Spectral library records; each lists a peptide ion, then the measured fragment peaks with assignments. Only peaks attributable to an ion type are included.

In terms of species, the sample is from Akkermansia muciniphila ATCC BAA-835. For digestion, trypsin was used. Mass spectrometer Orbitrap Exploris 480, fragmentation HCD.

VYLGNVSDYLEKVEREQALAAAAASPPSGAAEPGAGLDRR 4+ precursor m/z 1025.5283
```
- 136.0755 / 25 (immonium Y)
- 166.1137 / 16 (y2++)
- 175.1182 / 6 (y1+)
- 235.1440 / 65 (a2+)
- 263.1389 / 64 (b2+)
- 331.2208 / 16 (y2+)
- 376.2226 / 11 (b3+)
- 421.2358 / 21 (y8++)
- 530.2635 / 7 (b5-NH3+)
- 547.2892 / 12 (b5+)
- 629.3303 / 10 (b6-NH3+)
- 646.3564 / 15 (b6+)
- 717.3628 / 7 (y15-NH3++)
- 725.8741 / 26 (y15++)
- 769.3891 / 15 (y16++)
- 804.9081 / 12 (y17++)
- 840.4238 / 13 (y18++)
- 875.9446 / 14 (y19++)
- 906.8057 / 8 (y28+++)
- 911.4653 / 18 (y20++)
- 931.7252 / 16 (y37++++)
- 931.9750 / 27 (y37++++ M+1)
- 932.2264 / 25 (y37++++ M+2)
- 946.9813 / 16 (y21++)
- 949.5013 / 16 (y29+++)
- 959.9934 / 51 (y38++++)
- 960.2455 / 100 (y38++++ M+1)
- 960.4980 / 92 (y38++++ M+2)
- 992.5223 / 13 (y30+++)
- 1000.7601 / 17 (y39++++)
- 1001.0107 / 40 (y39++++ M+1)
- 1001.2633 / 37 (y39++++ M+2)
- 1003.5242 / 11 (y22++)
- 1021.0220 / 7 (p-H2O++++)
- 1021.2689 / 18 (p-NH3++++)
- 1021.5234 / 35 (p-NH3++++ M+1)
- 1030.2074 / 9 (y31+++)
- 1039.0325 / 6 (y23++)
- 1084.5658 / 22 (y32+++)
- 1122.9089 / 16 (y33+++)
- 1151.9180 / 97 (y34+++)
- 1184.9365 / 20 (y35+++)
- 1222.9510 / 23 (y36+++)
- 1241.9569 / 74 (y37+++)
- 1279.6556 / 51 (y38+++)
```
Posterior probability: 99%

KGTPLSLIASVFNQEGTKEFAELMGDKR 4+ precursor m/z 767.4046
```
- 120.0807 / 56 (immonium F)
- 175.1187 / 14 (y1+)
- 262.1178 / 10 (int(FN))
- 287.1703 / 10 (b3+)
- 303.2137 / 78 (y2+)
- 340.2095 / 9 (b7-H2O++)
- 360.1962 / 9 (y6++)
- 405.7575 / 18 (b8++)
- 441.2764 / 21 (b9++)
- 475.2626 / 39 (y4+)
- 475.7872 / 25 (b10-H2O++)
- 476.2830 / 15 (b10-NH3++)
- 484.7912 / 10 (b10++)
- 525.3220 / 19 (b11-H2O++)
- 566.3288 / 15 (b6-H2O+)
- 584.3405 / 21 (b6+)
- 606.3026 / 51 (y5+)
- 618.2970 / 9 (y16+++)
- 662.3403 / 9 (y11++)
- 667.3248 / 15 (y17+++)
- 679.4178 / 12 (b7-H2O+)
- 697.4234 / 88 (b7+)
- 719.3857 / 27 (y6+)
- 729.3632 / 9 (y19+++)
- 741.3741 / 34 (y13++)
- 763.1525 / 8 (p-NH3++++)
- 796.8956 / 8 (y14-H2O++)
- 797.3881 / 10 (y14-NH3++)
- 805.8948 / 41 (y14++)
- 810.5097 / 48 (b8+)
- 848.4251 / 20 (y7+)
- 860.9287 / 10 (y15-H2O++)
- 861.4139 / 29 (y15-NH3++)
- 869.9261 / 30 (y15++)
- 881.5450 / 30 (b9+)
- 918.4373 / 17 (y16-NH3++)
- 919.4580 / 24 (y8+)
- 926.9477 / 67 (y16++)
- 950.5674 / 42 (b10-H2O+)
- 968.5785 / 37 (b10+)
- 991.9733 / 26 (y17-NH3++)
- 1000.4806 / 100 (y17++)
- 1049.6313 / 14 (b11-H2O+)
- 1050.0215 / 18 (y18++)
- 1066.5386 / 17 (y9+)
- 1067.6549 / 37 (b11+)
- 1085.0157 / 14 (y19-NH3++)
- 1093.5393 / 38 (y19++)
- 1120.5448 / 13 (y20-NH3++)
- 1129.0535 / 50 (y20++)
- 1174.6044 / 10 (b22++)
- 1185.5848 / 8 (y21++)
- 1195.5747 / 13 (y10+)
- 1214.7251 / 9 (b12+)
```
Posterior probability: 99%

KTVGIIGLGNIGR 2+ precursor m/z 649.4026
```
- 101.1074 / 8 (a1+)
- 175.1190 / 12 (y1+)
- 199.1805 / 26 (int(II-CO))
- 212.1391 / 5 (b2-H2O+)
- 227.1756 / 8 (int(II))
- 230.1497 / 10 (b2+)
- 258.1452 / 6 (int(TVG))
- 329.2176 / 7 (b3+)
- 371.2302 / 5 (int(TVGI))
- 471.3288 / 10 (a5+)
- 481.3130 / 6 (b5-H2O+)
- 499.3273 / 22 (b5+)
- 516.2876 / 25 (y5+)
- 612.4084 / 14 (b6+)
- 629.3734 / 10 (y6+)
- 640.3967 / 13 (p-H2O++)
- 686.3946 / 79 (y7+)
- 799.4786 / 100 (y8+)
- 912.5646 / 19 (y9+)
- 969.5842 / 77 (y10+)
- 1068.6517 / 66 (y11+)
- 1151.6959 / 7 (y12-H2O+)
- 1169.6998 / 51 (y12+)
```
Posterior probability: 99%